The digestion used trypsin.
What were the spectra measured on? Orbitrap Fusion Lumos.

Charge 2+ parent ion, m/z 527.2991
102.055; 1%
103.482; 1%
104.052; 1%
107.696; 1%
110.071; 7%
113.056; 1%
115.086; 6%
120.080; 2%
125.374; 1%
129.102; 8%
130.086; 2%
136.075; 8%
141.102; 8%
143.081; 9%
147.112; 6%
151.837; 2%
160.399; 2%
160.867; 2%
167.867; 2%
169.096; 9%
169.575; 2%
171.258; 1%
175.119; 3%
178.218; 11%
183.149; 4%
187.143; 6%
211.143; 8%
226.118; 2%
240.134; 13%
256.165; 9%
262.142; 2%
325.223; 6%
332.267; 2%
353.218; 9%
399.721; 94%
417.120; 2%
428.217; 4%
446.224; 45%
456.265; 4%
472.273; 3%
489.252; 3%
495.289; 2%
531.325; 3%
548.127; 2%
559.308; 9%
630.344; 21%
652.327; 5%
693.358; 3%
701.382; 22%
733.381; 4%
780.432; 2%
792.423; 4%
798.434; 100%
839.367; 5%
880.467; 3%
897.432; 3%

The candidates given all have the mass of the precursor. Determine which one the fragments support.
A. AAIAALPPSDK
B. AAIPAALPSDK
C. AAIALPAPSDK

Candidate B. b and y ions with a match: 8 for A, 13 for B and 8 for C.

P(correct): 0.99
Ion assignments:
147.112,y1
262.142,y2
446.224,y4
559.308,y5
630.344,y6
701.382,y7
798.434,y8
399.721,y8++
456.265,y9++
143.081,b2
256.165,b3
353.218,b4
495.289,b6
129.102,y1-H2O
130.086,y1-NH3
428.217,y4-H2O
115.086,a2
325.223,a4
141.102,internal-PA-CO
169.096,internal-PA
183.149,internal-IP-CO
211.143,internal-IP
240.134,internal-PAA